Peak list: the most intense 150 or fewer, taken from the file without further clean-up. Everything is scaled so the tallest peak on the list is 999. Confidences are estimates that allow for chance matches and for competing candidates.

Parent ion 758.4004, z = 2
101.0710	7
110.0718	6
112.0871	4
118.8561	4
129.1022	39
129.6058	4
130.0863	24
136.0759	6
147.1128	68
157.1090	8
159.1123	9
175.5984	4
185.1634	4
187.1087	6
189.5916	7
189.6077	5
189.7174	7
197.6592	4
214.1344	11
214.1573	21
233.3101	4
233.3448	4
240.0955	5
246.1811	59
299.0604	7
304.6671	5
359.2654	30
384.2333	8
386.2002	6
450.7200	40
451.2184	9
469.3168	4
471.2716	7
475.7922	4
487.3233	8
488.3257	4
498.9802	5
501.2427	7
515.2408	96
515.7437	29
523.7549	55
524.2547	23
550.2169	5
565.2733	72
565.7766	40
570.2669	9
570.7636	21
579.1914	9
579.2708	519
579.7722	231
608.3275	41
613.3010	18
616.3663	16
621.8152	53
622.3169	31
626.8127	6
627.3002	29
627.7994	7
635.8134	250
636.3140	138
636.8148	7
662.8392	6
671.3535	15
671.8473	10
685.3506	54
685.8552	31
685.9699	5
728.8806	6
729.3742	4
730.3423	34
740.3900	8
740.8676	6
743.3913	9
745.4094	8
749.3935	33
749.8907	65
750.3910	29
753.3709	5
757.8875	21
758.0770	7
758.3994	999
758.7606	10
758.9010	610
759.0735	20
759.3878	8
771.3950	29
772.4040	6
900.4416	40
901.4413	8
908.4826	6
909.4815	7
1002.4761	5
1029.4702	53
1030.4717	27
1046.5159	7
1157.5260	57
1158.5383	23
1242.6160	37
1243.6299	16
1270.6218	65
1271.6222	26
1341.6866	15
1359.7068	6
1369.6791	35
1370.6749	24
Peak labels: 147.1128 -> y1 | 246.1811 -> y2 | 359.2654 -> y3 | 487.3233 -> y4 | 616.3663 -> y5 | 745.4094 -> y6 | 908.4826 -> y7 | 1359.7068 -> y11 | 384.2333 -> b3 | 471.2716 -> b4 | 608.3275 -> b5 | 771.3950 -> b6 | 386.2002 -> b6++ | 900.4416 -> b7 | 450.7200 -> b7++ | 1029.4702 -> b8 | 515.2408 -> b8++ | 1157.5260 -> b9 | 579.2708 -> b9++ | 1270.6218 -> b10 | 635.8134 -> b10++ | 1369.6791 -> b11 | 685.3506 -> b11++ | 129.1022 -> y1-H2O | 130.0863 -> y1-NH3 | 469.3168 -> y4-H2O | 1341.6866 -> y11-H2O | 671.3535 -> y11-H2O++ | 753.3709 -> b6-H2O | 570.2669 -> b9-H2O++ | 570.7636 -> b9-NH3++ | 626.8127 -> b10-H2O++ | 627.3002 -> b10-NH3++ | 743.3913 -> a6 | 1242.6160 -> a10 | 749.3935 -> parent-H2O++ | 749.8907 -> parent-NH3++ | 758.3994 -> parent++ | 501.2427 -> internal ISHY | 550.2169 -> internal YEEQ | 101.0710 -> imm. Q | 110.0718 -> imm. H | 112.0871 -> imm. R-NH3 | 136.0759 -> imm. Y | 451.2184 -> b7++ M+1 | 488.3257 -> y4 M+1 | 515.7437 -> b8++ M+1 | 579.7722 -> b9++ M+1 | 627.7994 -> b10-NH3++ M+1 | 636.3140 -> b10++ M+1 | 636.8148 -> b10++ M+2 | 685.8552 -> b11++ M+1 | 750.3910 -> parent-NH3++ M+1 | 758.9010 -> parent++ M+1 | 772.4040 -> b6 M+1 | 901.4413 -> b7 M+1 | 1030.4717 -> b8 M+1 | 1158.5383 -> b9 M+1 | 1243.6299 -> a10 M+1 | 1271.6222 -> b10 M+1 | 1370.6749 -> b11 M+1
Proposed peptides: {"RNISHYEEQLVK": "secure, 99%"}
Chemical formula: C66H106N20O21
Theoretical neutral mass: 1514.7841 Da
Precursor error: +1.4 ppm
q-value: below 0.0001
Protein: cAMP-dependent protein kinase type II-alpha regulatory subunit (Prkar2a, P12367)
Position in protein: 377-388
Residues the ladder does not order: N2-I3

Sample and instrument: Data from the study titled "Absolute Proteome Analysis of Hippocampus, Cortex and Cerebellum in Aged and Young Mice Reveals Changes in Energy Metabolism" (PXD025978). The sample is from Mus musculus. Recorded for this sample: strain: C57BL/10J; extract: SDS lysate, MED FASP LysC and trypsin digest. Digestion: trypsin. Instrument = Q Exactive HF; fragmentation = HCD.